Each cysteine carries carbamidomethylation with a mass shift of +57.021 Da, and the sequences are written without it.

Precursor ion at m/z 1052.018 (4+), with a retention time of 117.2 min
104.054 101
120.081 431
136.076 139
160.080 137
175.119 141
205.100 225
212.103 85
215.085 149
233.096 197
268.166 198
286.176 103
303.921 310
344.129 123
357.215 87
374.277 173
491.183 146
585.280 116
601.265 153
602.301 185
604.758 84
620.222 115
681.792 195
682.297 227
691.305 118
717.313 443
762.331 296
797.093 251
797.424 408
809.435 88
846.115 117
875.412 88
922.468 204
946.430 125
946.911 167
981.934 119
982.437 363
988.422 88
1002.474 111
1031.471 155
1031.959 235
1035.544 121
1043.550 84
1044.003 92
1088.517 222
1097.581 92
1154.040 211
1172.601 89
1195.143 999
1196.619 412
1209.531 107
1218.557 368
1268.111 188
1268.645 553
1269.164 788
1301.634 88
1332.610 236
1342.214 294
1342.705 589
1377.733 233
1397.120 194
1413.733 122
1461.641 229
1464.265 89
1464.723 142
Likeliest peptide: ATIANMCPEYGATAAFFPVDEVSIAYLLQTGREEDKVK
How sure: probable
Mods: only the fixed ones | Molecular formula: C187H290N46O60S2 | Theoretical neutral mass: 4204.0497 Da | Explained intensity: 36% | Source protein: Cytoplasmic aconitate hydratase (Aco1, P28271) | Organism: Mus musculus
Assignments:
y3 374.277
y21++ 1195.143
y21+++ 797.093
y22+++ 846.115
y23++ 1342.214
y24++ 1377.733
b3 286.176
b4 357.215
b6 602.301
b7 762.331
b9 988.422
y9-H2O 1043.550
y10-NH3 1172.601
b3-H2O 268.166
b6-NH3 585.280
immonium M 104.054
immonium F 120.081
immonium Y 136.076
y21+++ isotope 797.424
y23++ isotope 1342.705

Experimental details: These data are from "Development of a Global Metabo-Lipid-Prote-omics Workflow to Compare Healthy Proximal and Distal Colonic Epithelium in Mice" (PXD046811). Species: Mus musculus. The sample: genotype: wild type; health: healthy. Digest: trypsin. Mass spectrometer: Q Exactive HF-X. Fragmentation method: HCD.